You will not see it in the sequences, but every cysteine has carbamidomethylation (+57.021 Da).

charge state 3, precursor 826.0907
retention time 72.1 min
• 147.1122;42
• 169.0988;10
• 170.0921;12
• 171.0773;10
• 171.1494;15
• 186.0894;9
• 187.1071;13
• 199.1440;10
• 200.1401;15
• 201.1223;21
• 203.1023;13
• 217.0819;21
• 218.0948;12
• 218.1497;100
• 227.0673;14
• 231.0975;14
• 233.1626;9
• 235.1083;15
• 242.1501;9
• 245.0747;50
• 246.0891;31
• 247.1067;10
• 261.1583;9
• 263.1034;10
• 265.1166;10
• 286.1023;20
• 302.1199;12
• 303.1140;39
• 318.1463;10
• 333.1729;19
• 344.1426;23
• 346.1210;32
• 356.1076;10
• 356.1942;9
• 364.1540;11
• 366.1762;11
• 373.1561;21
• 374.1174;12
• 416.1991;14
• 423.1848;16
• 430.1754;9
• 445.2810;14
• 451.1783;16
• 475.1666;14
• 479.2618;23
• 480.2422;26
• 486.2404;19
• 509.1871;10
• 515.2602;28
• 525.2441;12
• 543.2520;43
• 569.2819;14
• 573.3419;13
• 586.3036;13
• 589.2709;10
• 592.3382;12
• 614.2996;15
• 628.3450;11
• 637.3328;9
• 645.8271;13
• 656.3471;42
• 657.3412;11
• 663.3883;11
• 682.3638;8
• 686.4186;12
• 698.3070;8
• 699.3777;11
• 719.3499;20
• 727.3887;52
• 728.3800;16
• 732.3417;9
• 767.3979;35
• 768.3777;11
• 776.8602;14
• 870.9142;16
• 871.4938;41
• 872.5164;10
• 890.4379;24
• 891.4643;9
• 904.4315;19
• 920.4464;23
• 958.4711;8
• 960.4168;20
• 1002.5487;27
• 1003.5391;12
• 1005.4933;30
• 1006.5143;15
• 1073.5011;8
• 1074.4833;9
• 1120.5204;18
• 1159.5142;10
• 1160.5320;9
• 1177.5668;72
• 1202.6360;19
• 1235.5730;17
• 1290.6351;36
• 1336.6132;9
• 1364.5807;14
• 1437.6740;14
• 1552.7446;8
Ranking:
#1 NMGLVALSSDNTASLMGQLQNIAK [very high, 99%]
Theoretical neutral mass: 2475.2461 Da; Explained intensity: 27%; Bond coverage: 14 of 23; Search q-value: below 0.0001; Protein: T-complex protein 11 homolog (TCP11, Q8WWU5); Protein's organism: Homo sapiens; Precursor neutral mass: 2475.250 Da; Residues the ladder does not order: N1-M2, S8-A13, S14-L15, G17-Q18, N21-I22
Fragment assignments: y1 147.1122, y2 218.1497, y4 445.2810, y5 573.3419, y6 686.4186, y8 871.4938, y9 1002.5487, y11 1202.6360, b2 246.0891, b3 303.1140, b4 416.1991, b5 515.2602, b6 586.3036, b7 699.3777, y2-H2O 200.1401, y2-NH3 201.1223, y12-H2O^2+ 628.3450, b6-NH3 569.2819, b7-NH3 682.3638, a2 218.0948, internal LQN 356.1942
Apparently also in the isolation window: GPM[+15.9949]AGILAYTEDEVVSTDFLGDTHSSIFDAK (4+, m/z 826.39): b4 373.1561, b5 430.1754, y4 480.2422, b7 656.3471, y7 767.3979, b9 890.4379, y9 1005.4933, y10 1120.5204, y12 1290.6351

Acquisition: The origin of the sample is Homo sapiens. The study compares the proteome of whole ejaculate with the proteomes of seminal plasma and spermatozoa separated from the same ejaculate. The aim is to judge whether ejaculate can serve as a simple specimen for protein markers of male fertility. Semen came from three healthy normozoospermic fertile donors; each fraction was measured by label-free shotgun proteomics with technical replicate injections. Experimental condition: material: spermatozoa; clinical group: healthy normozoospermic fertile. Enzyme used for proteolysis: trypsin. Instrument = Q Exactive HF.